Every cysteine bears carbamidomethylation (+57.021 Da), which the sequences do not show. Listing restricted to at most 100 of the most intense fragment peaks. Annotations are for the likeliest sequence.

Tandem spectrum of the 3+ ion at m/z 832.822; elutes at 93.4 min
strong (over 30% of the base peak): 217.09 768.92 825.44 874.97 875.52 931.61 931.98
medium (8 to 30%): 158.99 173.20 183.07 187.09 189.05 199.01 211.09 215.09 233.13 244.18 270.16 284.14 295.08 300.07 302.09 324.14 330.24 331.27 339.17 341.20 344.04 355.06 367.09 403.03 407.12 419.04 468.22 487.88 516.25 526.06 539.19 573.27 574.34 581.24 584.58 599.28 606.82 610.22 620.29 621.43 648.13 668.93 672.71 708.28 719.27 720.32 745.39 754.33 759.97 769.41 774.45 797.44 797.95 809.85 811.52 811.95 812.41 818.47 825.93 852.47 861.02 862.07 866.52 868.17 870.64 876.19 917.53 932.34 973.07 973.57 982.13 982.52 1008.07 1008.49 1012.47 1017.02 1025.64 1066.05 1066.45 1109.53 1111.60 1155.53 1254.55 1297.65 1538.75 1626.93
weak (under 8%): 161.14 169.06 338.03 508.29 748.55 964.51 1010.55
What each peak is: {"y2 +TL": 233.13, "b2 +LP": 211.09, "b3 +L": 324.14, "b5 +QS": 539.19, "b9": 1010.55, "b10 +V": 1109.53, "b14++": 768.92, "b15++ +I": 825.44, "b16++ +V": 874.97, "b17++ +L": 931.98, "b18++ +T": 982.13, "b19++ +S": 1025.64, "y3-H2O": 330.24, "y5-H2O": 516.25, "a2": 183.07}
Potential peptides: {"LPLQSVKMLVVRGDIVLTSVDTL": "confident"}
PTMs: none
Monoisotopic mass: 2495.4397 Da

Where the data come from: Protein digestion was performed with trypsin. Fragmentation | HCD. Fragments were measured at unit resolution, so match them within 0.5 m/z.